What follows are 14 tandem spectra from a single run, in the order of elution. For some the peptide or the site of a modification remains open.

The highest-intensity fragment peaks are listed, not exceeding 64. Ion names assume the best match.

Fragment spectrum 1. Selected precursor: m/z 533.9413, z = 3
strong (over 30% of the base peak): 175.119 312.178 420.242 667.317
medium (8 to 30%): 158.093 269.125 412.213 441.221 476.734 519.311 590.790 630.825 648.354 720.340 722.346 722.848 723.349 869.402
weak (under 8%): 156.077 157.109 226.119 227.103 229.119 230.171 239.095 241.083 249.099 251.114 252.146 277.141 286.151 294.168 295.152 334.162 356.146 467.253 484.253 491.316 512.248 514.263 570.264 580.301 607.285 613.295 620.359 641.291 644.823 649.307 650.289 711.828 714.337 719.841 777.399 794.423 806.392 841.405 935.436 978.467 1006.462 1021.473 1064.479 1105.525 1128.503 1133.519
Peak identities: y1 175.119; y2 312.178; y5 667.317; b1 420.242; y9^2+ 590.790; y7^2+ 476.734; b3 648.354; b2 519.311; y1-17 158.093; y3 441.221; y6^2+ 412.213; y2-17 295.152; b8^2+ 644.823; y5^2+ 334.162; y1-18 157.109; y4 570.264; EERP internal 512.248; b7^2+ 580.301; y8-17 1064.479; y7-17 935.436; y2-18 294.168; PE internal 227.103; y6-17 806.392; y5-17 650.289; ER internal 286.151; a3 620.359; PEE internal 356.146; VE internal 229.119; y5-18 649.307; VEER internal 514.263; b5^2+ 467.253; b4 777.399; a2 491.316
Best match: [TMTpro]-DVEERPEEHR
Certainty: 0.99
Bond coverage: 9 of 9 | Measured neutral mass: 1598.802 Da | Order not shown by the fragments: none

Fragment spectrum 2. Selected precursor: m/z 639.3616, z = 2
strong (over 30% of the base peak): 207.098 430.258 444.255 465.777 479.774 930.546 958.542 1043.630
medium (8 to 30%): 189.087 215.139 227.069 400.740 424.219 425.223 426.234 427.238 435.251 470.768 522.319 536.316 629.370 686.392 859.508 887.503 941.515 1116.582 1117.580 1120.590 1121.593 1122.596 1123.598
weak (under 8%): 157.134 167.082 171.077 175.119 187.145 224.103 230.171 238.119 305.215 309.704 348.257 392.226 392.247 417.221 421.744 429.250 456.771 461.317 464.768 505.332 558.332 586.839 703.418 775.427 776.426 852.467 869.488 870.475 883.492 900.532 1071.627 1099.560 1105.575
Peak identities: b8^2+ 479.774; b7^2+ 444.255; a8 930.546; b8 958.542; y2 207.098; a9 1043.630; b9^2+ 536.316; b7 887.503; b5-17 686.392; y2-18 189.087; b4-17 629.370; b7-18^2+ 435.251; a7 859.508; b8-17 941.515; IT internal 215.139; b8-18^2+ 470.768; b6^2+ 400.740; whole tag 305.215; b7-17 870.475; IT-28 internal 187.145; b5 703.418; b10^2+ 586.839; b7-18 869.488; b1 461.317; b9 1071.627; b3-17 558.332; b6-17^2+ 392.226
Best match: [TMTpro]-RGGAGPSAITS
Certainty: 0.90
Bond coverage: 7 of 10 | Measured neutral mass: 1276.709 Da | Order not shown by the fragments: G2-G5

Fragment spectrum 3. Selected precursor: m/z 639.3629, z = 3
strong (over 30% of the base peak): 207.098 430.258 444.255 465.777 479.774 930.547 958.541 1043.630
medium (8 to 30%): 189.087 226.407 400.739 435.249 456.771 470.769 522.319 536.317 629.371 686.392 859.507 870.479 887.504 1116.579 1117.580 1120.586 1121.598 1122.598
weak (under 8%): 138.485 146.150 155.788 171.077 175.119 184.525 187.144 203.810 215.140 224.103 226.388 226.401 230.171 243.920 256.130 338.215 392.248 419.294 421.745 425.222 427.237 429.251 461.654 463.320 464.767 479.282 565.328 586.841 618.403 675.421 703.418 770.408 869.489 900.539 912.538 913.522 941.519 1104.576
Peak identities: nothing assigned
Best match: none found
Measured neutral mass: 1915.067 Da

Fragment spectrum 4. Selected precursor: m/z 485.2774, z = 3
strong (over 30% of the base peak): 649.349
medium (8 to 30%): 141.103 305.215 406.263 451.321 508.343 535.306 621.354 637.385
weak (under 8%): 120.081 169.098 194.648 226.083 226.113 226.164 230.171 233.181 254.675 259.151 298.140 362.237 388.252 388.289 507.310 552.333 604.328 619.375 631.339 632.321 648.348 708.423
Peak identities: b3 649.349; b2 535.306; y2 508.343; y3 637.385; b1 406.263; a3 621.354; PA-28 internal 141.103; y1 451.321; whole tag 305.215; PA internal 169.098; y3-18 619.375; y4 708.423; a2 507.310; b3-17 632.321; PAE internal 298.140; y1^2+ 226.164; y2^2+ 254.675; b3-18 631.339
Best match: [TMTpro]-TENPAEGK[TMTpro]
Certainty: 0.99
Bond coverage: 7 of 7 | Measured neutral mass: 1452.810 Da | Order not shown by the fragments: none

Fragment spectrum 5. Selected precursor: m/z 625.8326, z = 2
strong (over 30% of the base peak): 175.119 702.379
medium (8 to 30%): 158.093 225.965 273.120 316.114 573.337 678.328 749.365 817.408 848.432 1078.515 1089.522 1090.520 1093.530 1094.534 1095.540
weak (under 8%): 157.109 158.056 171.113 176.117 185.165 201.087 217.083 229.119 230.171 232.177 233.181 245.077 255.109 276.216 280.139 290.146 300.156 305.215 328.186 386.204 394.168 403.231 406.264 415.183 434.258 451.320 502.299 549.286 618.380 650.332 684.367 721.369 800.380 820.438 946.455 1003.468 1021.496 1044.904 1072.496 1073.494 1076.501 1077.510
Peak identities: y1 175.119; y6 702.379; b4 749.365; y5 573.337; b3 678.328; y2-17 273.120; y7 817.408; y1-17 158.093; b5 848.432; DEA internal 316.114; b2 549.286; y3-17 386.204; y3 403.231; y2 290.146; DE internal 245.077; b1 434.258; whole tag 305.215; EAV internal 300.156; a4 721.369; y6-18 684.367; DEAV internal 415.183; y7-17 800.380; a5 820.438; LD internal 229.119; y1-18 157.109; EA internal 201.087; a1 406.264; DE-28 internal 217.083; y4 502.299; AV internal 171.113; a3 650.332; VLD internal 328.186
Best match: [TMTpro]-EDEAVLDR
Certainty: 0.99
Bond coverage: 7 of 7 | Measured neutral mass: 1249.651 Da | Order not shown by the fragments: none

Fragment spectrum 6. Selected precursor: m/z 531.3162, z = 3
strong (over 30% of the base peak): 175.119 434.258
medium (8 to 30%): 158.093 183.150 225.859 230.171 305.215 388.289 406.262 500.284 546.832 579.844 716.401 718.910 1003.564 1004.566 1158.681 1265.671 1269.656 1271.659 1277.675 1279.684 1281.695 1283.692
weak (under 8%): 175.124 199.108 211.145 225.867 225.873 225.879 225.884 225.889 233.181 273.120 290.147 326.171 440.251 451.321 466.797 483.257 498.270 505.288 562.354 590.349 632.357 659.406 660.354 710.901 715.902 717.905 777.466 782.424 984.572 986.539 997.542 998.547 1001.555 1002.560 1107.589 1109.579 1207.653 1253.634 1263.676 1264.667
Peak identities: y1 175.119; b1 434.258; whole tag 305.215; y4 500.284; a1 406.262; y7^2+ 579.844; PI-28 internal 183.150; b4^2+ 546.832; y7 1158.681; y1-17 158.093; PEK[TMTpro] internal 659.406; PEK[TMTpro]PID internal 984.572; PI internal 211.145; b3 660.354; y4-17 483.257; y5^2+ 466.797; a3 632.357; y2 290.147; PID internal 326.171; y2-17 273.120; EK[TMTpro] internal 562.354
Best match: [TMTpro]-EPEK[TMTpro]PIDR
Certainty: 0.80
Measured neutral mass: 1590.927 Da

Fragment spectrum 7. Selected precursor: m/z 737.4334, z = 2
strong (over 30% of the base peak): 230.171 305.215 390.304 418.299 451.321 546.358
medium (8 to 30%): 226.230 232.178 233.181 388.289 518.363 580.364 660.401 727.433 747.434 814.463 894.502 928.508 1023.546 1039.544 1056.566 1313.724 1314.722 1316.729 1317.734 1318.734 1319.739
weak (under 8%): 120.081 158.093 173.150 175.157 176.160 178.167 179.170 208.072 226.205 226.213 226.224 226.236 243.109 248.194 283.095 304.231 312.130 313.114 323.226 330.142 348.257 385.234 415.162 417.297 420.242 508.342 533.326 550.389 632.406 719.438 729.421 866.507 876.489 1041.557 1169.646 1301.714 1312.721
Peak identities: b1 418.299; whole tag 305.215; a1 390.304; y1 451.321; b2 546.358; y2 580.364; b3 660.401; b4 747.434; y4 814.463; y5 928.508; y3 727.433; b5 894.502; y6 1056.566; a2 518.363; b6 1023.546; y6-17 1039.544; Imm-F 120.081; a3 632.406; a5 866.507; a4 719.438; QN internal 243.109; b5-18 876.489; b4-18 729.421; QNS internal 330.142; QNS-18 internal 312.130
Best match: [TMTpro]-IQNSFEK[TMTpro]
Certainty: 0.99
Bond coverage: 6 of 6 | Measured neutral mass: 1472.852 Da | Order not shown by the fragments: none

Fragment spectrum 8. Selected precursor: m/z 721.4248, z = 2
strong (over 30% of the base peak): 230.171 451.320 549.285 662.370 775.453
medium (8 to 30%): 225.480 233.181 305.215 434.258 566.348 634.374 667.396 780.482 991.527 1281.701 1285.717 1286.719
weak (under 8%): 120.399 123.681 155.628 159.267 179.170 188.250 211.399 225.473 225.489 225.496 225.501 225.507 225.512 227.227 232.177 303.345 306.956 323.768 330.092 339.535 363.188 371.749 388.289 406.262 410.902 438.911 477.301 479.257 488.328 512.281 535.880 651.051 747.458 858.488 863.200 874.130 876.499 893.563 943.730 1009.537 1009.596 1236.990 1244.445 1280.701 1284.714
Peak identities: b2 549.285; b3 662.370; y1 451.320; b4 775.453; y3 667.396; whole tag 305.215; b6 991.527; b1 434.258; y2 566.348; y4 780.482; a3 634.374; a4 747.458; y5 893.563; a1 406.262; b5 876.499; b5-18 858.488
Best match: [TMTpro]-EDIITDK[TMTpro]
Certainty: 0.95
Bond coverage: 6 of 6 | Measured neutral mass: 1440.835 Da | Order not shown by the fragments: none

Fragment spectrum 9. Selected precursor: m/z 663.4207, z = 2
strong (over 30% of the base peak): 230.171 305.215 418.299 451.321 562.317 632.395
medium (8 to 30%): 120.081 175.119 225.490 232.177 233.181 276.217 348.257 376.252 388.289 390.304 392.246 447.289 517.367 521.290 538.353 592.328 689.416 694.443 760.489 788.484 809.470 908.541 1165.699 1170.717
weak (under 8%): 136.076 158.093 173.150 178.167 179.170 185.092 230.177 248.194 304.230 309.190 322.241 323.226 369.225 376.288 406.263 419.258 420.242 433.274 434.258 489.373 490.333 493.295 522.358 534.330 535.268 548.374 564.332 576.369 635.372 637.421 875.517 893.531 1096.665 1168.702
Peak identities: whole tag 305.215; b1 418.299; y1 451.321; b3 632.395; y4 694.443; y2 538.353; a1 390.304; b4 689.416; a5 760.489; b2 517.367; y6 908.541; y5 809.470; b5 788.484; b6 875.517; y3 637.421; a2 489.373
Best match: [TMTpro]-LVDGVSK[TMTpro]
Certainty: 0.90
Bond coverage: 6 of 6 | Measured neutral mass: 1324.827 Da | Order not shown by the fragments: none

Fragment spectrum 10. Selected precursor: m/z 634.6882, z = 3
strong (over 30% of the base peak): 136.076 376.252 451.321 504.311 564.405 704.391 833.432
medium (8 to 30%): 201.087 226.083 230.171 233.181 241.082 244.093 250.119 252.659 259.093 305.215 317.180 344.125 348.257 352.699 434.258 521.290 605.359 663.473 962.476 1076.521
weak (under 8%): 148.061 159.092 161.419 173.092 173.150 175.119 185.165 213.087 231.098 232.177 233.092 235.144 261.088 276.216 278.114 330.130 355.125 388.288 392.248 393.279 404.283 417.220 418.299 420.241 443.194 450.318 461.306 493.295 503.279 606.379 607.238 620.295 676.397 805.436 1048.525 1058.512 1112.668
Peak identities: y1 451.321; Imm-Y 136.076; y2 564.405; b4 704.391; b5 833.432; b2 504.311; b1 376.252; y3 663.473; whole tag 305.215; EE-18 internal 241.082; b6 962.476; EN-18 internal 226.083; b7 1076.521; EA internal 201.087; EE internal 259.093; NY-28 internal 250.119; EN internal 244.093; a3 605.359; a1 348.257; a4 676.397; a5 805.436; NY internal 278.114; a7 1048.525; EA-28 internal 173.092; EAE internal 330.130; b7-18 1058.512; EE-28 internal 231.098
Best match: [TMTpro]-AQEAEENYVIK[TMTpro]
Certainty: 0.99
Bond coverage: 9 of 10 | Measured neutral mass: 1901.043 Da | Order not shown by the fragments: E3-A4

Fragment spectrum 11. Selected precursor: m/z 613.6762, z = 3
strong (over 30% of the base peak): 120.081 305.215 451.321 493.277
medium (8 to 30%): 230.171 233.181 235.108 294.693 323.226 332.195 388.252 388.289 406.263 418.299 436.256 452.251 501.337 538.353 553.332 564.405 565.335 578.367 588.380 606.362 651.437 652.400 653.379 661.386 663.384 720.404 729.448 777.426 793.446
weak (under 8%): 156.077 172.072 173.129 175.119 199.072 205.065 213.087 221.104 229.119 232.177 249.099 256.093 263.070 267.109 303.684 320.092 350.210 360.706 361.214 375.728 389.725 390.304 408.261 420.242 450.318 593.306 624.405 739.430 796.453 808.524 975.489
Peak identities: y1 451.321; whole tag 305.215; b4-64 729.448; y2 588.380; y2^2+ 294.693; b4 793.446; b2 565.335; b1 452.251; b2-64 501.337; y3-18^2+ 350.210
Best match: [TMTpro]-M[Oxidation]LLDLSEEHK[TMTpro]
Certainty: 0.95
Bond coverage: 5 of 9 | Measured neutral mass: 1838.007 Da | Order not shown by the fragments: L3-D4, L5-E8

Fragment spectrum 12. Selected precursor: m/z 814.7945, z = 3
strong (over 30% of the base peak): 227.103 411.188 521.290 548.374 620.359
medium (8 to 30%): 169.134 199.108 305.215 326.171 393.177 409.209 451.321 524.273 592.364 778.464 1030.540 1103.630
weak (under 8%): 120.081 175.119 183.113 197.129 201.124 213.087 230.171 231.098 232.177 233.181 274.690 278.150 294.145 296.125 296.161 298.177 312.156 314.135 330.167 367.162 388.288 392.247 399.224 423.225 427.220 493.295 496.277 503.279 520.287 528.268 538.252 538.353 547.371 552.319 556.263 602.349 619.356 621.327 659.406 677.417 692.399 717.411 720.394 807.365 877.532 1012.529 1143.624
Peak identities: b3 620.359; y2 548.374; PE internal 227.103; PPTD internal 411.188; b2 521.290; b7 1030.540; EVP internal 326.171; PT internal 199.108; a3 592.364; y1 451.321; y4 778.464; VP-28 internal 169.134; PPTDI internal 524.273; y7 1103.630; whole tag 305.215; y3-18 659.406; b8 1143.624; b1 392.247; y5 877.532; VP internal 197.129; a2 493.295; PTDI internal 427.220; y3 677.417; PTD internal 314.135; b4 717.411; VT internal 201.124; PEVTE internal 556.263; VT-18 internal 183.113; b3-18 602.349; y2^2+ 274.690; TDI-18 internal 312.156; b2-18 503.279; PTD-18 internal 296.125; PPT internal 296.161; PPT-18 internal 278.150; EVPP internal 423.225; TE-18 internal 213.087; TE internal 231.098; y7^2+ 552.319; TDI internal 330.167; PPTDIP internal 621.327; b7-18 1012.529
Best match: [TMTpro]-SEVPPTDIPVPEVTEPK[TMTpro]
Certainty: 0.99
Bond coverage: 12 of 16 | Measured neutral mass: 2441.362 Da | Order not shown by the fragments: P5-D7, P9-V10, P11-E12

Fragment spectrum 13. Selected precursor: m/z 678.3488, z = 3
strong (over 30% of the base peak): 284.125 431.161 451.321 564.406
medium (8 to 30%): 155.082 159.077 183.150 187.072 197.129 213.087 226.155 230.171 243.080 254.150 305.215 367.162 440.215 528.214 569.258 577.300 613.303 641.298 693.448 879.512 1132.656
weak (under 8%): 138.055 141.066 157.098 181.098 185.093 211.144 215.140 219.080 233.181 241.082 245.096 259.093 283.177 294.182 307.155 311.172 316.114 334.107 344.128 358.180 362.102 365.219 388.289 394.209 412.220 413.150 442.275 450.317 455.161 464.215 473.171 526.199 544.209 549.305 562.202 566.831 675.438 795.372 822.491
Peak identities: y1 451.321; PDAM[Oxidation] internal 431.161; PDA internal 284.125; y2 564.406; y3 693.448; PDAM[Oxidation]PL internal 641.298; b2-18 243.080; y5 879.512; PGV internal 254.150; y8 1132.656; PGVGE internal 440.215; PDAM[Oxidation]P internal 528.214; PGVGEE internal 569.258; whole tag 305.215; GEE internal 316.114; y8^2+ 566.831; PGVG internal 311.172; y3-18 675.438; b5 544.209; M[Oxidation]PL internal 358.180; b4 473.171; MPD internal 344.128; y4 822.491; PLPG internal 365.219; DAM[Oxidation] internal 334.107; b5-18 526.199; b4-18 455.161
Best match: [Acetyl]-SMPDAM[Oxidation]PLPGVGEELK[TMTpro]
Certainty: 0.99
Bond coverage: 8 of 15 | Measured neutral mass: 2032.025 Da | Order not shown by the fragments: S1-D4, M6-L8, P9-V11

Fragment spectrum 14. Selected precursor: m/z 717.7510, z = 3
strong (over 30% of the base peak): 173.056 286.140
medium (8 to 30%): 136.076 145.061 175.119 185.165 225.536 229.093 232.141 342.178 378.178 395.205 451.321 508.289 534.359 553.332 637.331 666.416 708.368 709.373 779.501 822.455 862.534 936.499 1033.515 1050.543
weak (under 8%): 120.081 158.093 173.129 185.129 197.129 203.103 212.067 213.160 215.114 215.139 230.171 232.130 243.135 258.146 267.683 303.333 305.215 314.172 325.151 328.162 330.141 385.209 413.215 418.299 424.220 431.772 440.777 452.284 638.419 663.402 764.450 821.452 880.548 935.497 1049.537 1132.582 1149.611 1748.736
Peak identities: y1 451.321; b3 666.416; b4 779.501; b2 553.332; y2-64 534.359; b5-18 862.534; whole tag 305.215; b1 452.284; y4-64 764.450; Imm-F 120.081; b5 880.548; y3-64 663.402; a3 638.419
Best match: [TMTpro]-FTLLTVSSGITEM[Oxidation]K[TMTpro]
Certainty: 0.60
Measured neutral mass: 2150.231 Da

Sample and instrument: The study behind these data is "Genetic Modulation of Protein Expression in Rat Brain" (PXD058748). The sample material stems from Rattus norvegicus. Sample details: material: whole brain. Protease for the digest: trypsin. For these measurements the instrument was Orbitrap Fusion and fragmentation was done by HCD.